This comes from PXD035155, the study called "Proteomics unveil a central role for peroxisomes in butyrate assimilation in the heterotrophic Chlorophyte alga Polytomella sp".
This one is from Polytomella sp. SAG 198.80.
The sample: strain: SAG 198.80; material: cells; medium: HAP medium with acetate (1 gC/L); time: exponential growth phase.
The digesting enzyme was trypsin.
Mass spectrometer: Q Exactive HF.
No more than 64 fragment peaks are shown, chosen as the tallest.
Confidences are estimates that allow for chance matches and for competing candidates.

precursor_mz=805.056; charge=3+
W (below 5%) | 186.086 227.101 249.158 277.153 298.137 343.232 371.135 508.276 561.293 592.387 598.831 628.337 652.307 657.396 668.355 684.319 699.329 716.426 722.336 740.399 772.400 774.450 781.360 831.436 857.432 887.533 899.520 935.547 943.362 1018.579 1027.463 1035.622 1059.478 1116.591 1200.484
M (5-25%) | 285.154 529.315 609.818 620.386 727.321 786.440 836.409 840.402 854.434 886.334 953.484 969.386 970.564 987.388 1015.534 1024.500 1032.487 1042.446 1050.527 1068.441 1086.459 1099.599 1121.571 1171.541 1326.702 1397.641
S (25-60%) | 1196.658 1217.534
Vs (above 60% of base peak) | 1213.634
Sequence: C(pyrocam)LNYTNHTVMPEALEKWPVK - 70%
Fragment matches: 343.232 y3 | 529.315 y4 | 657.396 y5 | 786.440 y6 | 899.520 y7 | 970.564 y8 | 1099.599 y9 | 1196.658 y10 | 598.831 y10²⁺ | 371.135 b3 | 886.334 b7 | 987.388 b8 | 1086.459 b9 | 969.386 b8-H2O | 1068.441 b9-H2O | 1200.484 b10-NH3 | 1027.463 b17-NH3²⁺ | 298.137 PEA internal | 668.355 PEALEK internal